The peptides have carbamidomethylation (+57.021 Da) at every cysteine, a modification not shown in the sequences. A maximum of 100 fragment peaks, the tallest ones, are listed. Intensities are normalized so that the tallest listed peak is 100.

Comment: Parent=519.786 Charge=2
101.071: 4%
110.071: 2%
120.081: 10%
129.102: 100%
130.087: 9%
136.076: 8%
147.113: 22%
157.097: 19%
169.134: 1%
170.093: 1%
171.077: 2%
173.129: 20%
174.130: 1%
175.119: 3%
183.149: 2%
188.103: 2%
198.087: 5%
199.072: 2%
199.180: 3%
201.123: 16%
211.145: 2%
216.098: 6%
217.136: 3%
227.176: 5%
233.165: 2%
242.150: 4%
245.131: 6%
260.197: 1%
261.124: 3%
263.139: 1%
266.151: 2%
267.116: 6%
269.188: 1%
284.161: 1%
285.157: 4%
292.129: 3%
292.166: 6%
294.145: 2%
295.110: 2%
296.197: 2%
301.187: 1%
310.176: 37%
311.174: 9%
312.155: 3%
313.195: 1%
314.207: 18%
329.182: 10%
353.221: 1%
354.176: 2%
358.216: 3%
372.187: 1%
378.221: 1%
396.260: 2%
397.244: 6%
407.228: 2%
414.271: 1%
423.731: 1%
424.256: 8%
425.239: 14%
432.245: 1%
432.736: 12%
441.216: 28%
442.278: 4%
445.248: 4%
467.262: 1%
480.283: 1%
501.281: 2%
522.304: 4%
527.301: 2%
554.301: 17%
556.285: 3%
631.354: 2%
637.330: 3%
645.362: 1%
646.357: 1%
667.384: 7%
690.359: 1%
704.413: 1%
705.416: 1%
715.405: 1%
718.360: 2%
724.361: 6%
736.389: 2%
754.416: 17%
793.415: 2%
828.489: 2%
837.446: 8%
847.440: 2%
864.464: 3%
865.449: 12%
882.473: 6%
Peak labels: 147.113 (y(1)+) | 310.176 (y(2)+) | 441.216 (y(3)+) | 554.301 (y(4)+) | 667.384 (y(5)+) | 754.416 (y(6)+) | 882.473 (y(7)+) | 157.097 (b(2)+) | 285.157 (b(3)+) | 372.187 (b(4)+) | 130.087 (y(1)-NH3+) | 292.166 (y(2)-H2O+) | 864.464 (y(7)-H2O+) | 865.449 (y(7)-NH3+) | 432.736 (y(7)-H2O++) | 354.176 (b(4)-H2O+) | 467.262 (b(5)-H2O+) | 129.102 (a(2)+) | 173.129 (int. SL-CO) | 188.103 (int. QS-CO) | 198.087 (int. QS-H2O) | 199.180 (int. LL-CO) | 201.123 (int. SL) | 216.098 (int. QS) | 217.136 (int. LM-CO) | 227.176 (int. LL) | 245.131 (int. LM) | 267.116 (int. MY-CO) | 295.110 (int. MY) | 296.197 (int. SLL-H2O) | 311.174 (int. QSL-H2O) | 314.207 (int. SLL) | 329.182 (int. QSL) | 358.216 (int. LLM) | 445.248 (int. SLLM) | 101.071 (immonium Q) | 136.076 (immonium Y) | 174.130 (int. SL-CO M+1)
Best hit: GVQSLLMYK (very high)
Mods: none
Calculated mass: 1037.5580 Da
Share of listed intensity explained: 76%
Cleavages seen: 7 of 8
Order not fixed by the main ion series: G1-V2

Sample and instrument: Sample conditions: run type: standard. Fragmentation mode: HCD. The sample consists of synthetic peptides.